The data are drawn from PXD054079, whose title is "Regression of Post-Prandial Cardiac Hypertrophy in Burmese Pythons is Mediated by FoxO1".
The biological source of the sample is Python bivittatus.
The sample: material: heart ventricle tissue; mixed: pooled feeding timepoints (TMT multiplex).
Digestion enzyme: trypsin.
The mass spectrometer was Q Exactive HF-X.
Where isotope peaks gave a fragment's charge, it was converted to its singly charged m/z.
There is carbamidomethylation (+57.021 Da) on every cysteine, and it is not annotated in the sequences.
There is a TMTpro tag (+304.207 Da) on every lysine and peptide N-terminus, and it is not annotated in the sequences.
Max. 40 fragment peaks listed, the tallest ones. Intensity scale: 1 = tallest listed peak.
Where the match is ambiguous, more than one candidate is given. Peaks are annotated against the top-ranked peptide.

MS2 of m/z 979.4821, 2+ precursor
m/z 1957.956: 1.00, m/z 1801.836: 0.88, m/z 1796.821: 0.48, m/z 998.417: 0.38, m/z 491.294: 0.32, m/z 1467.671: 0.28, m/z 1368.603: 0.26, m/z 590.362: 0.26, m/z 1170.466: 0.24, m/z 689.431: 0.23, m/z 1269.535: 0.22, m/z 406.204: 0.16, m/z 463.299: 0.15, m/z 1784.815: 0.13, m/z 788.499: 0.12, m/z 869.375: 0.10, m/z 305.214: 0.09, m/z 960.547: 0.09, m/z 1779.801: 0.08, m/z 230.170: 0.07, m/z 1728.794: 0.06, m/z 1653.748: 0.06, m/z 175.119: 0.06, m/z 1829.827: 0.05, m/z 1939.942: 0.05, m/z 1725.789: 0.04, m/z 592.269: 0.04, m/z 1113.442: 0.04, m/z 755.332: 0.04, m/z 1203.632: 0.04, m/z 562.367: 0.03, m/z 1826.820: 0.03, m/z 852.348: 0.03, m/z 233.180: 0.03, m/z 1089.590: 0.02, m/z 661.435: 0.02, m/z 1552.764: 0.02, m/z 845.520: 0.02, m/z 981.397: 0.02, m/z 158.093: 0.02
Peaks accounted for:
175.12,y(1) +R
406.20,y(4) +GSS
592.27,y(6) +GE
755.33,y(7) +Y
869.38,y(8) +N
998.42,y(9) +E
1113.44,y(10) +D
1170.47,y(11) +G
1269.54,y(12) +V
1368.60,y(13) +V
1467.67,y(14) +V
491.29,b(1) +W
590.36,b(2) +V
689.43,b(3) +V
788.50,b(4) +V
845.52,b(5) +G
960.55,b(6) +D
1089.59,b(7) +E
1203.63,b(8) +N
1552.76,b(11) +YGE
158.09,y(1)-NH3
852.35,y(8)-NH3
981.40,y(9)-NH3
463.30,a(1)
562.37,a(2)
661.44,a(3)
1957.96,p
305.21,cleaved tag
Best candidate: WVVVGDENYGEGSSR
Conf.: 99%
Could also be: none close
Modifications: only the fixed ones
Chemical formula: C79[13C]7H129N21[15N]2O29
Bond coverage: 11 of 14
Protein's organism: Python bivittatus
Order taken from the database: G10-E11, G12-S14